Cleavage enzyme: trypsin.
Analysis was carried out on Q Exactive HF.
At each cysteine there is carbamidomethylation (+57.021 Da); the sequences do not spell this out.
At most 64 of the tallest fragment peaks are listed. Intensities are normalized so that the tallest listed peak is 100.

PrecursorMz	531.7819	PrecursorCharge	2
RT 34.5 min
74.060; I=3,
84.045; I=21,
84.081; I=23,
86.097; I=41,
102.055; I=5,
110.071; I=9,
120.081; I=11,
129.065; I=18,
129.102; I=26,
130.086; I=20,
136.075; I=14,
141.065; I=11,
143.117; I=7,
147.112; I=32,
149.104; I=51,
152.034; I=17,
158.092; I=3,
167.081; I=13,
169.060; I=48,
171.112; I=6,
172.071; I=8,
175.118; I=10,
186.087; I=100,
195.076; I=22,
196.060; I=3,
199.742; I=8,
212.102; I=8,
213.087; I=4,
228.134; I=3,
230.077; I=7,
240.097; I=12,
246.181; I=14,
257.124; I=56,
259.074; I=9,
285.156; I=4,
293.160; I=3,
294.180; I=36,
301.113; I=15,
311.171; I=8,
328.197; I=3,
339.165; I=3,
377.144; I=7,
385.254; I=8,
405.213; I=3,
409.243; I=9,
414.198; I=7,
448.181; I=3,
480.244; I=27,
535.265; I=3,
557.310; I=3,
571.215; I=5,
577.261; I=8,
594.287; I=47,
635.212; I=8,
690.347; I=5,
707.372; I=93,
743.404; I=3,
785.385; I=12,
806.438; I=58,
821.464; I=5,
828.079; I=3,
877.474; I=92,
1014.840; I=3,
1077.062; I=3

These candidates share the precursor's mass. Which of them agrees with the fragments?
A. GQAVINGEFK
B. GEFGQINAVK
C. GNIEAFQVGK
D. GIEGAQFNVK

(A)
Matched b and y fragment ions: 9 for A, 2 for B, 4 for C and 3 for D.

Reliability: 0.99
Fragment matches:
- 84.05: imm E-H2O
- 84.08: imm K-NH3
- 86.10: imm L/I
- 102.06: imm E
- 120.08: imm F
- 129.10: y1-H2O
- 130.09: y1-NH3
- 143.12: int AV-CO
- 147.11: y1
- 158.09: a2
- 169.06: b2-NH3
- 171.11: int AV
- 172.07: int NG
- 186.09: b2
- 228.13: int IN
- 240.10: b3-NH3
- 257.12: b3
- 285.16: int ING
- 294.18: y2
- 301.11: int NGE
- 339.17: b4-NH3
- 405.21: y3-H2O
- 414.20: int INGE
- 448.18: int NGEF
- 480.24: y4
- 577.26: y5-NH3
- 594.29: y5
- 690.35: y6-NH3
- 707.37: y6
- 806.44: y7
- 877.47: y8